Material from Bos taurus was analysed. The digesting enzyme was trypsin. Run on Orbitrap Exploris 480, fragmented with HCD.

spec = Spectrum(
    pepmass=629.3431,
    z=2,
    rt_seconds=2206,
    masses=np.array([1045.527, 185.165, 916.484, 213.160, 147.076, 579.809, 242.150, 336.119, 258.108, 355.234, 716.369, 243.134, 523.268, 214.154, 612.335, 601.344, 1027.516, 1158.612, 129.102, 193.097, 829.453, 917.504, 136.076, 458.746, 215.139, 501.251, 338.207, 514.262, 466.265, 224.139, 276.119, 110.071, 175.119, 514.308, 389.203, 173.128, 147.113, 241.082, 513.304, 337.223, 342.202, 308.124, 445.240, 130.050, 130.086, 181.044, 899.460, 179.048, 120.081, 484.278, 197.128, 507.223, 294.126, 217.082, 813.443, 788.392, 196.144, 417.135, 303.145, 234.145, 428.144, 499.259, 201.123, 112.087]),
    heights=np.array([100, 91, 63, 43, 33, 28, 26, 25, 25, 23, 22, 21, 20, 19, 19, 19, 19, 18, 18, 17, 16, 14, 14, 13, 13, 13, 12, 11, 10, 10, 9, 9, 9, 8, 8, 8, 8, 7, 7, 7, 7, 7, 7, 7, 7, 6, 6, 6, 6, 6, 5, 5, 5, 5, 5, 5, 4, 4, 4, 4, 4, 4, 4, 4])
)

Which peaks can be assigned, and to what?
147.113	y1
234.145	y2
445.240	y4
601.344	y5
716.369	y6
829.453	y7
916.484	y8
458.746	y8^2+
1045.527	y9
523.268	y9^2+
1158.612	y10
579.809	y10^2+
213.160	b2
342.202	b3
813.443	b7
129.102	y1-H2O
130.086	y1-NH3
899.460	y8-NH3
1027.516	y9-H2O
514.262	y9-H2O^2+
185.165	a2
173.128	SL-CO internal
201.123	SL internal
215.139	LE-CO internal
217.082	ES internal
243.134	LE internal
112.087	Imm-R-NH3

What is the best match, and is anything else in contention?
VLESLDRPNSK, probability 99%

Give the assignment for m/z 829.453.
The peak at m/z 829.453 is assigned to y7, which represents the last 7 residues (LDRPNSK), charge 1+.

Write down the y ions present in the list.
y1, y2, y4, y5, y6, y7, y8, y9 and y10.